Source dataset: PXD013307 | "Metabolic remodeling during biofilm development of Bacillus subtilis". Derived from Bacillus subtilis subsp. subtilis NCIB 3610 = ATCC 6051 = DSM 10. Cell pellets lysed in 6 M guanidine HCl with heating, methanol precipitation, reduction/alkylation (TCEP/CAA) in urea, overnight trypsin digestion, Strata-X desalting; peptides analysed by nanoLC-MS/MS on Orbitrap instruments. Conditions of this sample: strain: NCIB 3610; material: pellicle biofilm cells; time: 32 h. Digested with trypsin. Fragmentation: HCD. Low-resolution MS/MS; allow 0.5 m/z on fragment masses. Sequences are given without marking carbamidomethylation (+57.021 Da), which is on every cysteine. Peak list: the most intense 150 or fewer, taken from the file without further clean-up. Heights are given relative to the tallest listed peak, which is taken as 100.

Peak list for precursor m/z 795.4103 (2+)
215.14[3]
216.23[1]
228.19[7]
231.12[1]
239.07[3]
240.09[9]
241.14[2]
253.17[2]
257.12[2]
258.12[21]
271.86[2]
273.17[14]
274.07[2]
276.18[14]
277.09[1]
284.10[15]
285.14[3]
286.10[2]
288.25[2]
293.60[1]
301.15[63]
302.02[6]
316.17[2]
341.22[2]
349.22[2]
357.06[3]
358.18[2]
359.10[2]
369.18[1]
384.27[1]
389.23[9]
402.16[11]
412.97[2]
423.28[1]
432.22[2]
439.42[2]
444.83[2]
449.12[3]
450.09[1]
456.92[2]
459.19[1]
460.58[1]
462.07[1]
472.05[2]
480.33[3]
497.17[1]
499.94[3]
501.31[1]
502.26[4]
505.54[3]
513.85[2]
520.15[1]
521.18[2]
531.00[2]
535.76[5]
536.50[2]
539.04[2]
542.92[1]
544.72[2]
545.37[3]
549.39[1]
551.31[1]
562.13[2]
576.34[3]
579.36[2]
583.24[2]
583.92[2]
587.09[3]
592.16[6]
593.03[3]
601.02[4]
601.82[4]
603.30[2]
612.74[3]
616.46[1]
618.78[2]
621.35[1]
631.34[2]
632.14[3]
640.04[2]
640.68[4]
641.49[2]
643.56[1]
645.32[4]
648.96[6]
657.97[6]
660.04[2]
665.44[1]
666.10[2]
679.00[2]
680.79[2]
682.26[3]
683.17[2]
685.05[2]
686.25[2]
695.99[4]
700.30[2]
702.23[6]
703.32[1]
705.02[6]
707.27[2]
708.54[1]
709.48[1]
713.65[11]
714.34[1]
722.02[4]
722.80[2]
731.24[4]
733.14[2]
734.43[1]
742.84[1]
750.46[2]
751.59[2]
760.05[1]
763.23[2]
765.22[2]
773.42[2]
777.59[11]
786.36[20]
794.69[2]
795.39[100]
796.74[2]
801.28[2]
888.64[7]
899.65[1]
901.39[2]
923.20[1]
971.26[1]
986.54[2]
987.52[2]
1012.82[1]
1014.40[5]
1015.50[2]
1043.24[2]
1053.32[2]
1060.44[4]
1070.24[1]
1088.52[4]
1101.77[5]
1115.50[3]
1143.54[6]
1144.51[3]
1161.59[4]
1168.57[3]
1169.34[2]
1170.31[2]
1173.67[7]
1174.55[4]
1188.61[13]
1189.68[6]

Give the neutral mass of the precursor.
1588.806 Da [(m/z − 1.00728) × 2].

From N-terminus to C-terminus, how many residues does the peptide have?
Number of residues: 14.

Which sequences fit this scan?
1. YHTSGRPGMTLLEK, probability 0.99

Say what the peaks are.
  258.12 y2-H2O
  273.17 a2
  276.18 y2
  284.10 b2-NH3
  301.15 b2
  389.23 y3
  402.16 b3
  502.26 y4
  603.30 y5
  657.97 b12++
  702.23 b6
  703.32 b6 isotope
  705.02 y13-H2O++
  734.43 y6
  773.42 y7-H2O
  786.36 precursor-H2O++
  888.64 y8
  1088.52 b10
  1188.61 y11
  1189.68 y11 isotope

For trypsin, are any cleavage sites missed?
None were missed.

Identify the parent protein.
Bis(5'-nucleosyl)-tetraphosphatase, symmetrical (yqeK, P54456), residues 108 to 121.

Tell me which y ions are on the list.
y2, y3, y4, y5, y6, y8 and y11.